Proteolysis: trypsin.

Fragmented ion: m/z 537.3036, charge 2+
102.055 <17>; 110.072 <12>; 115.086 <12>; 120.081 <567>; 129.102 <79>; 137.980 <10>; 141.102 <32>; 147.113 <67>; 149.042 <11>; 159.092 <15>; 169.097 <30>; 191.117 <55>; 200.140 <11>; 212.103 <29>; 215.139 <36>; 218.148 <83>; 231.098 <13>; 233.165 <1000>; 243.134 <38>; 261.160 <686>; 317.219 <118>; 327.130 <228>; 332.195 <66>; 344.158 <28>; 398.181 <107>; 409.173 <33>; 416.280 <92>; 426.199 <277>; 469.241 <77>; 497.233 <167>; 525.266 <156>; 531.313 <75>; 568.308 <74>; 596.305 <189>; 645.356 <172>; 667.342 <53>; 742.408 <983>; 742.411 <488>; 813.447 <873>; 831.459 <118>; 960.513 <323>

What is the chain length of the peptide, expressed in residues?
Peptide length = 10 residues.

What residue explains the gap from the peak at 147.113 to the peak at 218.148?
Gap of 71.035 observed, consistent with residue mass 71.037 for alanine (A).

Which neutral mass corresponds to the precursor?
Neutral mass: 1072.593 Da; formula: (m/z − 1.00728) × 2.

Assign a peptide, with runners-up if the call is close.
IFAPNDVVAK - 0.99

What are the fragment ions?
233.17 = a2 | 742.41 = y7 | 813.45 = y8 | 261.16 = b2 | 120.08 = immonium F | 960.51 = y9 | 426.20 = int. PNDV | 327.13 = int. PND | 596.31 = int. PNDVVA | 645.36 = y6 | 525.27 = int. PNDVV | 317.22 = y3 | 218.15 = y2 | 129.10 = y1-H2O | 531.31 = y5 | 147.11 = y1 | 332.20 = b3 | 141.10 = int. AP-CO | 169.10 = int. AP | 212.10 = int. PN | 200.14 = y2-H2O

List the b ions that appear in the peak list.
b2 and b3.